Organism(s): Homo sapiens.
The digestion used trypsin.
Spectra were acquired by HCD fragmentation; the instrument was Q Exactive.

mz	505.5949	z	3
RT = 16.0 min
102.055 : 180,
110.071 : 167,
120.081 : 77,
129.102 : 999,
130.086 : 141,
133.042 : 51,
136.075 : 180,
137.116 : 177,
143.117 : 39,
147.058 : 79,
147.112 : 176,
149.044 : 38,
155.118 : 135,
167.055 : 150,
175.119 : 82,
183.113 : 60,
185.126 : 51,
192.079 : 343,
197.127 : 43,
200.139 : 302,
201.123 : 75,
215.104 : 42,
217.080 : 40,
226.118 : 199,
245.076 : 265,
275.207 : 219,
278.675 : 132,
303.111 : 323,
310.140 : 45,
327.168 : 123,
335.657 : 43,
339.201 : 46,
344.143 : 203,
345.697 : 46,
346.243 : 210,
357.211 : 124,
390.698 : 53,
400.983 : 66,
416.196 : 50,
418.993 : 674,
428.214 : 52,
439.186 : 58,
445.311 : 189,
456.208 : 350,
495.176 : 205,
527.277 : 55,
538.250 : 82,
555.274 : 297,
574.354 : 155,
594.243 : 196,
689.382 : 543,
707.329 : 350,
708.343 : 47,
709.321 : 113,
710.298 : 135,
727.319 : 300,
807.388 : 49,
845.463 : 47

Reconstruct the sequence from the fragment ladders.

The precursor sits at m/z 505.5949 with charge 3+, so the neutral mass is 1513.763 Da.

y series, C-terminal end first, starting from the mass of water plus a proton (19.018):
y1 147.112: +128.094 = K
y2 275.207: +128.095 = K
y3 346.243: +71.036 = A
y4 445.311: +99.068 = V
y5 574.354: +129.043 = E
y6 689.382: +115.028 = D
y8 845.463: +156.081 = tentatively G + V, order unknown
Difference between MH+ and the last y ion: 669.31 = a stretch that the mass alone does not identify

b ladder (N-terminus first), start = proton (1.007):
b1 155.118: +154.111 = K with the terminal +26.02
b3 327.168: +172.050 = tentatively D + G, order unknown
b4 456.208: +129.040 = E
b5 555.274: +99.066 = V
b7 727.319: +172.045 = tentatively D + G, order unknown

b 555.274 plus y 845.463 differs from the neutral mass plus two protons by 115.04 = D
b 727.319 plus y 845.463 differs from the neutral mass plus two protons by 57.00 = G
b 727.319 plus y 689.382 differs from the neutral mass plus two protons by 99.08 = V

These steps get as far as [Delta:H(2)C(2)]-K[gap 172.050]EVDGVDEVAKK, leaving the gaps open.

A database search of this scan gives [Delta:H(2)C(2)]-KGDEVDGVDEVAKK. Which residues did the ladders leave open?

- GD: calculated 172.048, observed 172.050
Peptide mass: 1513.762 Da (calculated).

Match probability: 0.90
Peak annotations: 102.055: E immonium; 129.102: y1-H2O; 130.086: y1-NH3; 147.112: y1; 155.118: b1; 275.207: y2; 278.675: y5-H2O 2+; 310.140: b3-NH3; 327.168: b3; 335.657: b6 2+; 344.143: int(DEV); 346.243: y3; 428.214: a4; 439.186: b4-NH3; 445.311: y4; 456.208: b4; 527.277: a5; 538.250: b5-NH3; 555.274: b5; 574.354: y5; 689.382: y6; 709.321: b7-H2O; 710.298: b7-NH3; 727.319: b7; 845.463: y8